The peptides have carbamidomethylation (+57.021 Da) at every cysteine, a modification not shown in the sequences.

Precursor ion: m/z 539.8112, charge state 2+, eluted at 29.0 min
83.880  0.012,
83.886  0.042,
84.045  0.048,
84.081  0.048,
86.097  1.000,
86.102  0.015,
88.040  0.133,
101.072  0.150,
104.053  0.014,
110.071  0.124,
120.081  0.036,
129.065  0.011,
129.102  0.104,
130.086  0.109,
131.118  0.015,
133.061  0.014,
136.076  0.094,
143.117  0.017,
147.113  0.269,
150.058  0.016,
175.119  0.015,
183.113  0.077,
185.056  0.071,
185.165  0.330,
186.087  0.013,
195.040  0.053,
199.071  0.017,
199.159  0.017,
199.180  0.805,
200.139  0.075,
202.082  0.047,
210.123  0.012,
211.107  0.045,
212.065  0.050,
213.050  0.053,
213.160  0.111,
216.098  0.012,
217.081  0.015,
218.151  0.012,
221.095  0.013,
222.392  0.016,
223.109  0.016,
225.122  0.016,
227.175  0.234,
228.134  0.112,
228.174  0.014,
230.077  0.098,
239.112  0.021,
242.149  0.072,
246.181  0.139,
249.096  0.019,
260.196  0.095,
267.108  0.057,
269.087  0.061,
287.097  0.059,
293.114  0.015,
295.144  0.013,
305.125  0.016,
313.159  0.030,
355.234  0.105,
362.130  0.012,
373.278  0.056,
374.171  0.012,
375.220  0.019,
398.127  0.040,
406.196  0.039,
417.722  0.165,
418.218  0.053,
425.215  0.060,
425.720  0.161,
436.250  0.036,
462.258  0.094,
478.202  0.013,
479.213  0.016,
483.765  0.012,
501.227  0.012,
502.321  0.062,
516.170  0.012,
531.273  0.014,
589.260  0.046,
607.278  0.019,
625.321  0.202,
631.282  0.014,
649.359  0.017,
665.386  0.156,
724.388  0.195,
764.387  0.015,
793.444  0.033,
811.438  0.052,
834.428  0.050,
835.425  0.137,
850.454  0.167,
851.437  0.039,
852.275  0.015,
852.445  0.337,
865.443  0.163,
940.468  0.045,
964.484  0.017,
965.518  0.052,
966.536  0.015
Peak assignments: 147.113 is y1+ +K | 246.181 is y2+ +V | 375.220 is y3+ +E | 462.258 is y4+ +S | 625.321 is y5+ +Y | 724.388 is y6+ +V | 852.445 is y7+ +Q | 227.175 is b2+ +II | 355.234 is b3+ +Q | 129.102 is y1-H2O+ | 130.086 is y1-NH3+ | 834.428 is y7-H2O+ | 835.425 is y7-NH3+ | 417.722 is y7-H2O++ | 418.218 is y7-NH3++ | 199.180 is a2+ | 199.071 is internal SE-H2O | 200.139 is internal QV-CO | 217.081 is internal SE | 228.134 is internal QV | 242.149 is internal IQ | 479.213 is internal VYSE | 84.045 is immonium E-H2O | 84.081 is immonium K-NH3 | 86.097 is immonium L/I | 101.072 is immonium Q | 136.076 is immonium Y
Top hit: IIQVYSEVK (0.99)
Modifications: none
Formula: C50H83N11O15
Mass error: +0.8 ppm
Matched intensity: 58%
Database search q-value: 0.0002
Taxon: Psylliodes chrysocephalus
Precursor neutral mass: 1077.608 Da
Probable co-eluting peptide: DNGQYEIIK (2+, m/z 540.27): 230.077 is b2+ | 260.196 is y2+ | 287.097 is b3+ | 373.278 is y3+ | 502.321 is y4+ | 665.386 is y5+ | 793.444 is y6+

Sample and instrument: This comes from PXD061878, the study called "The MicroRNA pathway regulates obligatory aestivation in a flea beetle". Sample organism: Psylliodes chrysocephalus. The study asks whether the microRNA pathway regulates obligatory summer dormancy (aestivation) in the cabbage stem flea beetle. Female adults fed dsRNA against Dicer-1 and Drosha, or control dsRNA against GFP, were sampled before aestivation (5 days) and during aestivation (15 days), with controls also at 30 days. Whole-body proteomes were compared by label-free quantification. Peptides were generated by digestion with trypsin. The mass spectrometer used was Q Exactive, with HCD as the fragmentation method.